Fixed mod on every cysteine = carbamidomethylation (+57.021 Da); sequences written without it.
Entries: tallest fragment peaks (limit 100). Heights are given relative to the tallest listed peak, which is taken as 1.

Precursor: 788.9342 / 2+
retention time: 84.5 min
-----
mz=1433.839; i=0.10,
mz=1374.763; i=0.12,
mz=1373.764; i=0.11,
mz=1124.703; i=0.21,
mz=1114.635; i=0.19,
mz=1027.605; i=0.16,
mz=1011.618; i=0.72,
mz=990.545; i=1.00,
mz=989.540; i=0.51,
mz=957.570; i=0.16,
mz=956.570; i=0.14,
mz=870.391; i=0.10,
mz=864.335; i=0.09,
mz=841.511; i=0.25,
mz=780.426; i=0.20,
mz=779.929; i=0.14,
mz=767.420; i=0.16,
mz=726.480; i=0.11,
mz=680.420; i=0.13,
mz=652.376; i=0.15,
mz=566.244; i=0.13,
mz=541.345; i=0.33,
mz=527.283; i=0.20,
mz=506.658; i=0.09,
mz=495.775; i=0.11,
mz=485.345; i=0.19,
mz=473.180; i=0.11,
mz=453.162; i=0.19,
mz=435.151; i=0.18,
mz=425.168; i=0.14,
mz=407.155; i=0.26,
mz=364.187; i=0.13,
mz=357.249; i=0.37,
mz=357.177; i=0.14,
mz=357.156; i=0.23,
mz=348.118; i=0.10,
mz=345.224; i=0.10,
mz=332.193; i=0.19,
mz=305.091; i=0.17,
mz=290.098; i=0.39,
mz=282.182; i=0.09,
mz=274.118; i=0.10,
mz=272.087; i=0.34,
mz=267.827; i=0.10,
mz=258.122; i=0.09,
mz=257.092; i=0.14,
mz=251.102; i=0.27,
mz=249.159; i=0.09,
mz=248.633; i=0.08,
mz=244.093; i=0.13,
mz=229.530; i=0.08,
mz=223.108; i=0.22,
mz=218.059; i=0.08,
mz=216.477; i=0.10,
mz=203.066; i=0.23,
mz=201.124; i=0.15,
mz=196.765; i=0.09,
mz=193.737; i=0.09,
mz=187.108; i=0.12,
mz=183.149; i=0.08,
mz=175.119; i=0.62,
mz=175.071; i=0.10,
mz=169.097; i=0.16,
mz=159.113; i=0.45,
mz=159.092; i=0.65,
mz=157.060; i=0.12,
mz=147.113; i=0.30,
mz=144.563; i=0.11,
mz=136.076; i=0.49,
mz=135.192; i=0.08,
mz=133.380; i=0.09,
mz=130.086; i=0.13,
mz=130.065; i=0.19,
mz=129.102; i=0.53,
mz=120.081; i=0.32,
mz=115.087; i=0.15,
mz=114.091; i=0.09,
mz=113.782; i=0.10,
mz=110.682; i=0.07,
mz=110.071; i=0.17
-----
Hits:
#1 SDSYLGLDQIKPLK (near certain, 99%)
Modified residues: none
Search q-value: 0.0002
From protein: Translocation protein SEC63 homolog (sec63, A0A8C4DXC7)
Species: Dicentrarchus labrax
Order taken from the database: S1-D2, G6-L7, Q9-I10, P12-L13
Identified fragments:
* 147.113 = y1+
* 357.249 = y3+
* 485.345 = y4+
* 726.480 = y6+
* 841.511 = y7+
* 1011.618 = y9+
* 1124.703 = y10+
* 203.066 = b2+
* 290.098 = b3+
* 453.162 = b4+
* 566.244 = b5+
* 129.102 = y1-H2O+
* 130.086 = y1-NH3+
* 272.087 = b3-H2O+
* 435.151 = b4-H2O+
* 175.071 = a2+
* 425.168 = a4+
* 779.929 = p-H2O++
* 780.426 = p-NH3++
* 357.177 = int LDQ
* 364.187 = int SYL
* 136.076 = imm Y

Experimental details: The sample comes from Dicentrarchus labrax. Experimental condition: material: liver; time: 85 days of feeding. Proteolytic enzyme: trypsin. The mass spectrometer was Q Exactive.